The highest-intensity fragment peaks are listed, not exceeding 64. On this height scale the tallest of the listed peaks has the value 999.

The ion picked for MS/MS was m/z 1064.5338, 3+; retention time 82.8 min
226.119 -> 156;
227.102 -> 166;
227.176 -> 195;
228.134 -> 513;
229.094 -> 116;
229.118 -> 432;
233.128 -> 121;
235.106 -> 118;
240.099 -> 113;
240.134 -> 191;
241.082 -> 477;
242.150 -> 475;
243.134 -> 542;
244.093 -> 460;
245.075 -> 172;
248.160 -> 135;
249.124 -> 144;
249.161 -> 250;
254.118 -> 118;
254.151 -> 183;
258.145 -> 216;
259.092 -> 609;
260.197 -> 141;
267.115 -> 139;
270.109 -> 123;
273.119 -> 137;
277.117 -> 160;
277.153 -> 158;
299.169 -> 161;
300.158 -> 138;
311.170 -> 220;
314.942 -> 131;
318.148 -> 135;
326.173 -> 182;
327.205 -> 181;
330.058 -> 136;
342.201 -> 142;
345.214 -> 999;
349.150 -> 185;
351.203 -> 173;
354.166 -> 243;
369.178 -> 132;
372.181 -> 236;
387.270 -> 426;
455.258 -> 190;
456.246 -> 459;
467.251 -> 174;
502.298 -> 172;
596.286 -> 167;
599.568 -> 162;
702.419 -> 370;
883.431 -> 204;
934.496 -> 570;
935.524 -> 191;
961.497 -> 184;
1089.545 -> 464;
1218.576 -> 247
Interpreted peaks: 248.16 y2 +TK; 345.21 y3 +P; 934.50 y8; 259.09 b2 +EE; 372.18 b3 +I; 327.21 y3-H2O; 455.26 y4-H2O; 456.25 y4-NH3; 228.13 y4-H2O++; 241.08 b2-H2O; 354.17 b3-H2O; 467.25 b4-H2O; 596.29 b5-H2O; 242.15 internal AIG; 299.17 internal LAN; 342.20 internal IEV; 349.15 internal GQY
ID: EEIIEVMDDLLANNVDIM[Oxidation]AIGQYLQPTK
Conf.: unlikely, 35%
Also possible: EEIIEVM[Oxidation]DDLLANNVDIMAIGQYLQPTK, unlikely, 25%
Precursor neutral mass: 3190.580 Da

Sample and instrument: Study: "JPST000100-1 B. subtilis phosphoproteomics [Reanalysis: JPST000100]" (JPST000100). Source species: Bacillus subtilis. Recorded for this sample: extract: phosphopeptide enrichment. The protease here was trypsin. The instrument in this experiment was TripleTOF 5600.